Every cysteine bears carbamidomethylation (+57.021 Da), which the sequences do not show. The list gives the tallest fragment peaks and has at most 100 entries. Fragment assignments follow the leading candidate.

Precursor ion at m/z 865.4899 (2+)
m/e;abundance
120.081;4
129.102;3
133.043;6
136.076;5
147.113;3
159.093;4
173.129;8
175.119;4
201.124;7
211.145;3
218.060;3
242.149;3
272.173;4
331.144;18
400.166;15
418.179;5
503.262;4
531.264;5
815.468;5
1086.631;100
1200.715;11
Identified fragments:
mz,ion
120.081,F immonium
133.043,C(cam) immonium
173.129,a2
175.119,y1
201.124,b2
211.145,int. IP
218.060,int. CG
272.173,y2
331.144,int. LCG
400.166,b4-18
418.179,b4
503.262,a5
531.264,b5
1086.631,y10
Peptide: SLCGLIPGLSSIFLPR, probable
Theoretical neutral mass: 1728.9597 Da
Precursor error: +3.2 ppm
Intensity explained: 85%
Backbone bonds with an ion: 6 of 15
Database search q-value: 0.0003
Organism: Mus musculus
Precursor neutral mass: 1728.965 Da

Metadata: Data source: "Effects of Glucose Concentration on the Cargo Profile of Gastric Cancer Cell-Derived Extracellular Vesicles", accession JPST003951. Sampled organism(s): Mus musculus. EVs isolated from conditioned media of GAN-KP cells; proteins analysed by LC-MS/MS on a Q Exactive and searched against SwissProt Mus musculus. Sample conditions: strain: GAN-KP gastric cancer cells; material: extracellular vesicles from conditioned medium. The proteins were cleaved with trypsin. MS used: Q Exactive.